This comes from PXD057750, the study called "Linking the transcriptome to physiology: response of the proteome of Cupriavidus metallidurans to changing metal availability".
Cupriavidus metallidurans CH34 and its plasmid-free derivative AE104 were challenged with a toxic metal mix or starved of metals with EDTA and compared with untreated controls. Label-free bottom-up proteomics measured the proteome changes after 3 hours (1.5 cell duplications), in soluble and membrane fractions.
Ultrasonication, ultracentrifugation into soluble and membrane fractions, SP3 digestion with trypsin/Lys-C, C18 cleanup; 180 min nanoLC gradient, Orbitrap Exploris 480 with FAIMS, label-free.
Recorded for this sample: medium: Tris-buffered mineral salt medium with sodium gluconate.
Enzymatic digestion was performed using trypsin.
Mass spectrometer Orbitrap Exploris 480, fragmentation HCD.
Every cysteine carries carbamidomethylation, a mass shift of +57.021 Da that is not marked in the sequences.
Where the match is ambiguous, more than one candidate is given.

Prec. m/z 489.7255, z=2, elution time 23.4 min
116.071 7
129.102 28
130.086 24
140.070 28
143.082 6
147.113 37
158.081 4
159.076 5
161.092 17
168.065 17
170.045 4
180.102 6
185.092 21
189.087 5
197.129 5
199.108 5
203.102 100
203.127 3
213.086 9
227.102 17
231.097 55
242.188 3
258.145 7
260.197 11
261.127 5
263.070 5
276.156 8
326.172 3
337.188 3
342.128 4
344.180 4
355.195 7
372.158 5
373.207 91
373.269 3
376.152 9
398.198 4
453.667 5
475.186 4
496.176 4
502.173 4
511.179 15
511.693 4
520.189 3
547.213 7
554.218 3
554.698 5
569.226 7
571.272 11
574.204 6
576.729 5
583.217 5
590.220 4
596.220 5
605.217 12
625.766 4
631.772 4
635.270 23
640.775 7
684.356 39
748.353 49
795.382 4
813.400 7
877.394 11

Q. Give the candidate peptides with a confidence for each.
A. TELM[Oxidation]DPEK (confidence 0.99)

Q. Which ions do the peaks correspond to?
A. {"147.113": "y1+", "276.156": "y2+", "373.207": "y3+", "635.270": "y5+", "748.353": "y6+", "877.394": "y7+", "231.097": "b2+", "344.180": "b3+", "129.102": "y1-H2O+", "130.086": "y1-NH3+", "258.145": "y2-H2O+", "355.195": "y3-H2O+", "571.272": "y5-CH4SO+", "684.356": "y6-CH4SO+", "813.400": "y7-CH4SO+", "213.086": "b2-H2O+", "326.172": "b3-H2O+", "203.102": "a2+", "199.108": "internal PE-CO", "227.102": "internal PE", "261.127": "internal LM[Oxidation]", "263.070": "internal M[Oxidation]D", "342.128": "internal DPE", "376.152": "internal LM[Oxidation]D"}

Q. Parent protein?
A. Fused malic enzyme oxidoreductase phosphotransacetylase (maeB1, Q1LIV8), residues 333 to 340.

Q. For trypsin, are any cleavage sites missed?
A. None present.

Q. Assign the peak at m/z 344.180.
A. Ion b3+ is the peak at m/z 344.180: the first 3 residues (TEL), charge 1+.